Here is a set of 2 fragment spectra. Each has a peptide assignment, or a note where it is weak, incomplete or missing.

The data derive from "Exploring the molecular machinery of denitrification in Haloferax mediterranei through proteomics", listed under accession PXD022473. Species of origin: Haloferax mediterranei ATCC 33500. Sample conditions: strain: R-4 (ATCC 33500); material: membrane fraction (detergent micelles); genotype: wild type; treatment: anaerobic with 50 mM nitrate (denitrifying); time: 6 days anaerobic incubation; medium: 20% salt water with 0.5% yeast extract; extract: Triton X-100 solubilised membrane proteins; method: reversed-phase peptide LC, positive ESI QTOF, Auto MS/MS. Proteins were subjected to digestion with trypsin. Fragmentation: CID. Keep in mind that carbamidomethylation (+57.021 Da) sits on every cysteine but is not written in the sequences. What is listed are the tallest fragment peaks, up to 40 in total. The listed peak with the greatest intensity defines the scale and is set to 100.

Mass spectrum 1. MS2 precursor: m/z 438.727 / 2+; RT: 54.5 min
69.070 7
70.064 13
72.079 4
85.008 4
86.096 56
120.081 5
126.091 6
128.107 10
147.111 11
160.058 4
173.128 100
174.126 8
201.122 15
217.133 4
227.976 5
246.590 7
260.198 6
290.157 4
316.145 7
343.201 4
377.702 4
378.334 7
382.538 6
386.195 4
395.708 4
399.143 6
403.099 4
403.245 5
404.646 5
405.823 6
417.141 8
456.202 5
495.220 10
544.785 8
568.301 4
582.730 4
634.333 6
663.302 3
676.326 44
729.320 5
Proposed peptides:
1. SIDWDIK (75%)
Neutral mass: 875.439 Da
Fragment ions: 86.096 imm L/I | 147.111 y1 | 173.128 a2 | 201.122 b2 | 260.198 y2 | 316.145 b3 | 417.141 int DWD | 676.326 y5

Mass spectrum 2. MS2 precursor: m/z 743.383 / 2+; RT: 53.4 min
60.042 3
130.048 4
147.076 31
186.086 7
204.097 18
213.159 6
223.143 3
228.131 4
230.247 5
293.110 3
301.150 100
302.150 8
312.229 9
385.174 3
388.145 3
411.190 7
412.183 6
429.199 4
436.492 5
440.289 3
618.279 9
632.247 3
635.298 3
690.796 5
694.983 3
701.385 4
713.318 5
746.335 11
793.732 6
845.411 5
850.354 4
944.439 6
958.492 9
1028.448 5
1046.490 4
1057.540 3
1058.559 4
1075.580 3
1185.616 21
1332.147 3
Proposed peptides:
1. VIVQPYEEVQPGQ (99%)
Bonds covered: 8 of 12 | Organism: Haloferax mediterranei | Neutral mass: 1484.751 Da
Fragment ions: 130.048 y1-NH3 | 147.076 y1 | 186.086 y2-H2O | 204.097 y2 | 213.159 b2 | 301.150 y3 | 312.229 b3 | 412.183 y4-NH3 | 440.289 b4 | 618.279 int PYEEV | 746.335 int PYEEVQ | 958.492 b8 | 1028.448 y9-H2O | 1046.490 y9 | 1057.540 b9 | 1185.616 b10